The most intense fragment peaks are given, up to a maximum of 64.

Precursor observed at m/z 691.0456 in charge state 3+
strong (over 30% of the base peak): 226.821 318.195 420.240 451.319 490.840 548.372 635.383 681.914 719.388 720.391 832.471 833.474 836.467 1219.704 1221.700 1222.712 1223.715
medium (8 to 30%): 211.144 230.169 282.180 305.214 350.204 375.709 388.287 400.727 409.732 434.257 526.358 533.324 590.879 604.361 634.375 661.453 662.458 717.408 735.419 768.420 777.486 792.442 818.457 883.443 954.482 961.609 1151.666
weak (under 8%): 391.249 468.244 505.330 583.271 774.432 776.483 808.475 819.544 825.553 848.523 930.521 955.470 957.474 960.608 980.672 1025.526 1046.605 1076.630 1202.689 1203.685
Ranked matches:
#1 (tmtpro)-EVTTTPLAADDW(ox)K(tmtpro), probability 0.75
Observed mass: 2070.115 Da
Matched peaks: PLA internal at 282.180, cleaved tag at 305.214, y3-H2O^2 at 375.709, b1 at 434.257, y1 at 451.319, PLAAD internal at 468.244, a2 at 505.330, b2 at 533.324, PLAADD internal at 583.271, b3 at 634.375, y2-H2O at 635.383, b4-H2O at 717.408, y10^2 at 719.388, b4 at 735.419, y3 at 768.420, a5 at 808.475, b5-H2O at 818.457, b5 at 836.467, y4 at 883.443, y5 at 954.482, y6 at 1025.526, b7 at 1046.605

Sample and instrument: The proteins had been digested by trypsin. Spectra from Orbitrap Fusion Lumos.